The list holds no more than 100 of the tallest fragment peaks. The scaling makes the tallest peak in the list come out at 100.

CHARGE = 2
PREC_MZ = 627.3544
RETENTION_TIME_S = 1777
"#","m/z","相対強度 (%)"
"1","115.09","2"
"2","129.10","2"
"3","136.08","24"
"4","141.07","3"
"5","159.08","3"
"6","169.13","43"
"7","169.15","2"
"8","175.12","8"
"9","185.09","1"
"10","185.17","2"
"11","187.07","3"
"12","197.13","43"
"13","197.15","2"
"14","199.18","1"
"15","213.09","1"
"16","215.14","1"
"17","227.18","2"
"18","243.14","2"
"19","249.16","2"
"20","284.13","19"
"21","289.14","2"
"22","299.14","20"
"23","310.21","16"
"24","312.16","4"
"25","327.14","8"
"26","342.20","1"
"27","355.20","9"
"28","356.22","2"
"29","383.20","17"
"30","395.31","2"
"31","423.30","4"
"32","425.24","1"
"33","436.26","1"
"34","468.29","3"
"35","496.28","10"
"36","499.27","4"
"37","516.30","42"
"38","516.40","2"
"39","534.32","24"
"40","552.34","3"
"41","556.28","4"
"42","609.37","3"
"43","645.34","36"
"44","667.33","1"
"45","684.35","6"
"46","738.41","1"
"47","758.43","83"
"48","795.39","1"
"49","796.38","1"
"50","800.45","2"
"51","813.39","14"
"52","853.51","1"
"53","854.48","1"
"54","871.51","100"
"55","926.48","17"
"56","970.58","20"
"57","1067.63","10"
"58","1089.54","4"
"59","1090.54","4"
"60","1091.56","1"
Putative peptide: ADPVILEPIMR - 99%
Calculated monoisotopic mass: 1252.6849 Da | Precursor mass error: +7.4 ppm | Matched intensity: 80% | Backbone bonds with an ion: 7 of 10 | Organism: Acididesulfobacillus acetoxydans | Measured neutral mass: 1252.694 Da | Order not shown by the fragments: A1-D2, P8-M10
Annotation:
175.12: y1
516.30: y4
645.34: y5
758.43: y6
871.51: y7
436.26: y7++
970.58: y8
1067.63: y9
534.32: y9++
187.07: b2
284.13: b3
383.20: b4
496.28: b5
609.37: b6
738.41: b7
289.14: y2-NH3
499.27: y4-NH3
854.48: y7-NH3
159.08: a2
355.20: a4
468.29: a5
169.13: int(PV-CO)
185.09: int(DP-CO)
197.13: int(PV)
199.18: int(IL-CO)
213.09: int(DP)
215.14: int(LE-CO)
227.18: int(IL)
243.14: int(LE)
310.21: int(PVI)
312.16: int(DPV)
423.30: int(PVIL)
425.24: int(DPVI)
552.34: int(PVILE)
Probably co-isolated: YYIEQYFAR, 2+, precursor 626.81. Ions: b2 327.14, y5 684.35, y6 813.39, y7 926.48, y8 1089.54

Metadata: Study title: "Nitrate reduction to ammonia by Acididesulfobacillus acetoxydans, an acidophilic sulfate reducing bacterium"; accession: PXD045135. The sample is from Acididesulfobacillus acetoxydans. Sample conditions: strain: DSM 29876; material: cells; medium: anoxic basal medium with glycerol and yeast extract; time: mid-exponential phase; treatment: nitrate as electron acceptor (20 mM nitrate). Protease for the digest: trypsin. How were the spectra acquired? On Orbitrap Exploris 480, using HCD.